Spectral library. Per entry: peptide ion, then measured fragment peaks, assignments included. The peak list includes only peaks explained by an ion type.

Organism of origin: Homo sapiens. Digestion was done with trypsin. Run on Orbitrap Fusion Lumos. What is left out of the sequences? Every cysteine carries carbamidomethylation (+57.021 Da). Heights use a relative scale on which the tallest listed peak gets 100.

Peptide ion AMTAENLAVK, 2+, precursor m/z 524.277
104.0524 (8) [immonium M]  129.1017 (21) [y1-H2O]  130.0856 (14) [y1-NH3]
147.1122 (32) [y1]  175.0893 (69) [a2]  203.0843 (24) [b2]
246.1811 (13) [y2]  286.1225 (6) [b3-H2O]  304.1326 (8) [b3]
317.2182 (9) [y3]  357.1641 (4) [b4-H2O]  414.2352 (5) [y8-H2O^2]
423.2378 (7) [y8^2]  428.2153 (4) [internal-AENL]  430.3042 (4) [y4]
479.7561 (14) [y9-H2O^2]  480.2559 (15) [y9-H2O^2 M+1]  488.7565 (3) [y9^2]
515.2708 (20) [precursor-H2O^2]  544.3419 (11) [y5]  673.3859 (34) [y6]
744.4229 (44) [y7]  827.4564 (5) [y8-H2O]  828.4399 (5) [y8-NH3]
845.4705 (100) [y8]
P(correct): 99%

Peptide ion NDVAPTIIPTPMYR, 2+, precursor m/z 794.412
136.0757 (4) [immonium Y]  143.1173 (9) [internal-VA-CO]  171.1119 (9) [internal-VA]
175.1181 (10) [y1]  181.0962 (4) [internal-PT-H2O]  199.1077 (8) [internal-PT]
199.1798 (46) [internal-II-CO]  202.0818 (7) [a2]  215.1383 (10) [internal-TI]
227.1747 (36) [internal-II]  230.0764 (40) [b2]  270.1439 (4) [internal-APT]
286.1396 (6) [internal-DVA]  294.1803 (10) [internal-PTI-H2O]  301.1490 (5) [a3]
311.1349 (4) [b3-H2O]  312.1187 (4) [b3-NH3]  312.1909 (12) [internal-PTI]
329.1450 (55) [b3]  383.2299 (3) [internal-APTI]  400.1819 (8) [b4]
549.2471 (5) [y4-NH3]  747.3438 (4) [y6-NH3]  764.3754 (63) [y6]
877.4595 (29) [y7]  990.5443 (10) [y8]  1091.5831 (10) [y9]
1170.6431 (3) [y10-H2O]  1171.6285 (5) [y10-NH3]  1188.6427 (100) [y10]
1259.6823 (27) [y11]
P(correct): 99%